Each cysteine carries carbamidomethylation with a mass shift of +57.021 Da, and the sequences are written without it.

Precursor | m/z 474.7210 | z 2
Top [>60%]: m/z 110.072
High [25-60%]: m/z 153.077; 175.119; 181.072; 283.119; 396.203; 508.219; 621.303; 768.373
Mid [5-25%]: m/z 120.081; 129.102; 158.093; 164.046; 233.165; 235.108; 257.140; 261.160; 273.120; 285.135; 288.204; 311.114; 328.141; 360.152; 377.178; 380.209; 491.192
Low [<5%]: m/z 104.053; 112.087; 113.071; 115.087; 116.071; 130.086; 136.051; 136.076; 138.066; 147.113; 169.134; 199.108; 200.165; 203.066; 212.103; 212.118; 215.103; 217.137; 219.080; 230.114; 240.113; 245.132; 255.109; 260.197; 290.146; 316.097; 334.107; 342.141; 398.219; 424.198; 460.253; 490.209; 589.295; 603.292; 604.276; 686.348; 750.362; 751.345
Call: (carb)-HFLMSDR [0.99]
Calculated mass: 947.4283 Da
Error: -0.9 ppm
Source protein: Beta-arrestin-2 (ARRB2, P32121)
Residues: 190-196
Organism: Homo sapiens
What each peak is:
104.053 → imm M
110.072 → imm H
112.087 → imm R-NH3
120.081 → imm F
153.077 → a1
158.093 → y1-NH3
175.119 → y1
181.072 → b1
203.066 → internal SD
217.137 → internal LM-CO
219.080 → internal MS
233.165 → internal FL-CO
245.132 → internal LM
261.160 → internal FL
273.120 → y2-NH3
290.146 → y2
316.097 → internal MSD-H2O
328.141 → b2
334.107 → internal MSD
360.152 → y3-NH3
377.178 → y3
490.209 → y4-H2O
491.192 → y4-NH3
508.219 → y4
603.292 → y5-H2O
604.276 → y5-NH3
621.303 → y5
750.362 → y6-H2O
751.345 → y6-NH3
768.373 → y6

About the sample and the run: The analysed material came from Homo sapiens. Conditions of this sample: clinical group: histologically normal; time: adult; material: monocytes; extract: basic reversed-phase peptide fractionation; method: basic reversed-phase fractionation, LTQ Orbitrap Velos; fraction: 08. The proteins had been digested by trypsin. Spectra were acquired by HCD fragmentation.